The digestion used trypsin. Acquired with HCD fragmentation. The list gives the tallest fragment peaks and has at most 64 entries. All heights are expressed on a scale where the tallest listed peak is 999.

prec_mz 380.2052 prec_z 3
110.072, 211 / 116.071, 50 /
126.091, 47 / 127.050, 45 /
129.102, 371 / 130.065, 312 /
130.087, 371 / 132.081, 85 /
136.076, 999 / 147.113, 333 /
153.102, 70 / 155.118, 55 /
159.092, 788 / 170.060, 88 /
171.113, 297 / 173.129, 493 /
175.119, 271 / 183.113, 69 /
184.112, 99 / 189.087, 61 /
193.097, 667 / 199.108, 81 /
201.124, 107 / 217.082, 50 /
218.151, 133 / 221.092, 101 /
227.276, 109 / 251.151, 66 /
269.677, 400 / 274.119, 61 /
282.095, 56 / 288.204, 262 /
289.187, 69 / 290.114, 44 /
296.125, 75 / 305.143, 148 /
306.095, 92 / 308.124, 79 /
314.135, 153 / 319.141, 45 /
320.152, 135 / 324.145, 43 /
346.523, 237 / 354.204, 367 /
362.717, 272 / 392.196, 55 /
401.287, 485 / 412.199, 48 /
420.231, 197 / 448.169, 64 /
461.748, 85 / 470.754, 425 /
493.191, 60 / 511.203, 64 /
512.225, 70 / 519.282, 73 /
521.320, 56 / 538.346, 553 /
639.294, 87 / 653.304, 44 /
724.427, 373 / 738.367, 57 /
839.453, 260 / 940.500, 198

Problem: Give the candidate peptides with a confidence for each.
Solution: TPTDWHLLR (prob. 99%)

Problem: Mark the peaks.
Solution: 159.092 imm. W; 538.346 y_4; 401.287 y_3; 470.754 y_7^2+; 269.677 y_4^2+; 724.427 y_5; 354.204 y_5-NH3^2+; 171.113 a_2; 362.717 y_5^2+; 175.119 y_1; 288.204 y_2; 839.453 y_6; 346.523 y_8^3+; 110.072 imm. H; 940.500 y_7; 420.231 y_6^2+; 314.135 internal PTD; 461.748 y_7-H2O^2+; 199.108 b_2; 296.125 internal PTD-H2O; 519.282 y_8^2+; 251.151 internal HL; 189.087 internal TD-CO; 521.320 y_4-NH3; 217.082 internal TD; 324.145 internal WH